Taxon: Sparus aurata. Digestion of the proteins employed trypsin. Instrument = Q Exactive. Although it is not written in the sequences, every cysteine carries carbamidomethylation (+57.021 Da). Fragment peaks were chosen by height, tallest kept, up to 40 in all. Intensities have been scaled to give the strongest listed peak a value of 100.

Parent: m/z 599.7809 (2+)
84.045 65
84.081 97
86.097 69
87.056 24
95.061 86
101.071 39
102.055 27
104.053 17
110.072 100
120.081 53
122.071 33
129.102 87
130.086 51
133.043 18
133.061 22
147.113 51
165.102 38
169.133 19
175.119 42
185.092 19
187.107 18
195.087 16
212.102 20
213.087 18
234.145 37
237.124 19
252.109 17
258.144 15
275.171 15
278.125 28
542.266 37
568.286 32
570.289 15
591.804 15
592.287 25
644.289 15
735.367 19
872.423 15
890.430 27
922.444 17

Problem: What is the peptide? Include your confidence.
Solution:
  DPNHEIQMSK (confident)

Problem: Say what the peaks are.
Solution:
* 110.072 = immonium H
* 84.081 = immonium K-NH3
* 129.102 = y1-H2O
* 86.097 = immonium L/I
* 84.045 = immonium E-H2O
* 147.113 = y1
* 130.086 = y1-NH3
* 101.071 = immonium Q
* 542.266 = y9^2+
* 234.145 = y2
* 102.055 = immonium E
* 87.056 = immonium N
* 185.092 = a2
* 735.367 = y6
* 213.087 = b2
* 104.053 = immonium M
* 872.423 = y7

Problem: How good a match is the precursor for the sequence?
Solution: The m/z calculates to 599.7797, so the error is +2.0 ppm.